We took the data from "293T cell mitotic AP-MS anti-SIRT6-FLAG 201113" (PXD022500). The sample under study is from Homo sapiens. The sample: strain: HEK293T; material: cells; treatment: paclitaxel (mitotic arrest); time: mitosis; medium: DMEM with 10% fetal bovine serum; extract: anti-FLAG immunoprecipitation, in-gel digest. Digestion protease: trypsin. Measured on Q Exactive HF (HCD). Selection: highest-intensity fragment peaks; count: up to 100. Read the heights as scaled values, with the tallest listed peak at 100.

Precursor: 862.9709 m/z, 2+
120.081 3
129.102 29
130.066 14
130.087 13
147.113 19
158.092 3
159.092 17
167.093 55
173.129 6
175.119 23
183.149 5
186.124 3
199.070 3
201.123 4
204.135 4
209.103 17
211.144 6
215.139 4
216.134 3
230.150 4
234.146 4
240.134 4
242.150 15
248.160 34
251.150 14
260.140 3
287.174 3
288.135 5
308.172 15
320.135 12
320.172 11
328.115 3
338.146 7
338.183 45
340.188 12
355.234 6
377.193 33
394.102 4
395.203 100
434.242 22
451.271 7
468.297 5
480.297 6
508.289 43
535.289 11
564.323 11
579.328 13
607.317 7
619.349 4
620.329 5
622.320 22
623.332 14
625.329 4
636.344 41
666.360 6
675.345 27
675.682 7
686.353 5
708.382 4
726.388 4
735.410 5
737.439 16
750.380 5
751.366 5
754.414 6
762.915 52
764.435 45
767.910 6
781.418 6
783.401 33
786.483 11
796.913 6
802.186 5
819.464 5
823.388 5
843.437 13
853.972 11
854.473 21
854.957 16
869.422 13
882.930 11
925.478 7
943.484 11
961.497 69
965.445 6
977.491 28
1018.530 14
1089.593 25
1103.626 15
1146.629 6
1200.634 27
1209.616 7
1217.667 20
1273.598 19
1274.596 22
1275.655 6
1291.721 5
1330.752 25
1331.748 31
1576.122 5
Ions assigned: 395.203 b3; 961.497 y8; 762.915 y12^2; 764.435 b6; 508.289 b4; 636.344 b5; 248.160 y2; 377.193 b3-18; 1331.748 y11 isotope; 129.102 y1-18; 1200.634 y10-17; 1330.752 y11; 1089.593 y9; 622.320 y5; 434.242 y3; 854.473 prec-17^2; 1217.667 y10; 147.113 y1; 159.092 immonium W; 242.150 int. LQ; 1103.626 b9; 308.172 int. LH(+57.02); 130.087 y1-17; 340.188 int. PLE; 535.289 y4; 943.484 y8-18; 853.972 prec-18^2; 564.323 int. H(+57.02)LQK; 480.297 a4; 173.129 a2; 754.414 y12-17^2; 211.144 int. PL; 781.418 b13-17^2; 1291.721 b11; 819.464 y13^2; 183.149 int. PL-28; 751.366 y6; 288.135 int. TW; 201.123 b2; 230.150 y2-18; 260.140 int. TW-28
Matches: {"SLH(+57.02)LQKPLESTWTK": 0.85, "anything else": 0.15}
Precursor mass error: +0.9 ppm
Explained intensity: 58%
Bond coverage: 12 of 13
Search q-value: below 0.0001
Protein match: U3 small nucleolar RNA-associated protein 25 homolog (UTP25, Q68CQ4)
Protein positions: 246-259
Taxon: Homo sapiens
Order not fixed by the main ion series: P7-L8